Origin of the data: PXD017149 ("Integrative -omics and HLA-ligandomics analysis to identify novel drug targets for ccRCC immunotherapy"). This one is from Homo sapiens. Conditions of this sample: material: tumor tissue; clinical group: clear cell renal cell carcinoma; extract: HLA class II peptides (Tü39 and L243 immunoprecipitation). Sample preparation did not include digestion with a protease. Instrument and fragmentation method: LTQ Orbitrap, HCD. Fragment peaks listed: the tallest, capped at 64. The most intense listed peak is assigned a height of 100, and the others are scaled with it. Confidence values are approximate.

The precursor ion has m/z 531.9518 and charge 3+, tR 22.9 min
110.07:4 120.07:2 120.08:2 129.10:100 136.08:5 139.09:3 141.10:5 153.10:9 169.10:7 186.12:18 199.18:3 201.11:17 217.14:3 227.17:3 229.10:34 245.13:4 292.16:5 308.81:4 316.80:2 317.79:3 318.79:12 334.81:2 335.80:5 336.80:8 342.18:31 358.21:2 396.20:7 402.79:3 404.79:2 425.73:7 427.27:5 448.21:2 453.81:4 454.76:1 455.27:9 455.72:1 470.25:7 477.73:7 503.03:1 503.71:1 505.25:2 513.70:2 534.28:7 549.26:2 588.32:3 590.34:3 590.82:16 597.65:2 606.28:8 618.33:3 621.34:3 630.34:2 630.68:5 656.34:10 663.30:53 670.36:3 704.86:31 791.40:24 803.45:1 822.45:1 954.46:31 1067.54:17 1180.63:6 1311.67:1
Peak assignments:
448.21,y4+
549.26,y5+ +T
606.28,y6+ +G
663.30,y7+ +G
791.40,y8+ +K
396.20,y8++
954.46,y9+ +Y
477.73,y9++
1067.54,y10+ +I
534.28,y10++
1180.63,y11+ +I
590.82,y11++
1311.67,y12+ +M
656.34,y12++
704.86,y13++ +P
470.25,y13+++
186.12,b2+ +GK
803.45,b7+
169.10,b2-NH3+
199.18,int II-CO
201.11,int PM-CO
217.14,int MI-CO
227.17,int II
229.10,int PM
245.13,int MI
292.16,int YK
342.18,int PMI
358.21,int MII
455.27,int PMII
618.33,int PMIIY
136.08,immonium Y
Shortlist:
1. GKPMIIYKGGTSREG 0.99
Chemical formula: C69H116N20O21S
Theoretical neutral mass: 1592.8345 Da
Error: -0.6 ppm
Explained intensity: 64%
Cleavages seen: 10 of 14
Protein match: Gelsolin (GSN, P06396)
Organism: Homo sapiens
Order not shown by the fragments: G1-K2, S12-G15